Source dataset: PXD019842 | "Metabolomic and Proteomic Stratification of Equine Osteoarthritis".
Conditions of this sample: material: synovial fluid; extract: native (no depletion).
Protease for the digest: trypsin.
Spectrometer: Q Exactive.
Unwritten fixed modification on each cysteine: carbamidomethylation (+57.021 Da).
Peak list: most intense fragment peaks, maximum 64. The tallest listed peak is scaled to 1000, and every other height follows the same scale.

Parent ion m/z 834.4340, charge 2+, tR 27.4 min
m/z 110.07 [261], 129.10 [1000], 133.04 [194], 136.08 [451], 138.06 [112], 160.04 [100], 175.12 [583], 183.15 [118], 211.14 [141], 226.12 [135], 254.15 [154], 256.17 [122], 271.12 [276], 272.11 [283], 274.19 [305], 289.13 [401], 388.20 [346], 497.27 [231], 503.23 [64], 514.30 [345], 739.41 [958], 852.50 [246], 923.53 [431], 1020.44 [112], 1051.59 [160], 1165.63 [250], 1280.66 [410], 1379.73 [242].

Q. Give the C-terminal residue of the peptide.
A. Arginine, i.e. R.

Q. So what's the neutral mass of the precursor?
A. The calculation (m/z − 1.00728) × 2 returns 1666.853 Da.

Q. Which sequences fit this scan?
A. CKVN[Deamidated]NQALPQPIER
Confidence in the match: very high, 98%
Other candidates: nothing close

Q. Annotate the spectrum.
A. 175.12 (y1); 514.30 (y4); 739.41 (y6); 852.50 (y7); 923.53 (y8); 1051.59 (y9); 1165.63 (y10); 1280.66 (y11); 1379.73 (y12); 289.13 (b2); 388.20 (b3); 503.23 (b4); 497.27 (y4-17); 271.12 (b2-18); 272.11 (b2-17); 133.04 (a1); 183.15 (internal LP-28); 211.14 (internal LP); 226.12 (internal PQ)

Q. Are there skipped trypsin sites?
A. The missed-cleavage count is 1, with no cut after K2.

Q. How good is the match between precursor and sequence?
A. The error is +4.4 ppm relative to the theoretical m/z of 834.4303.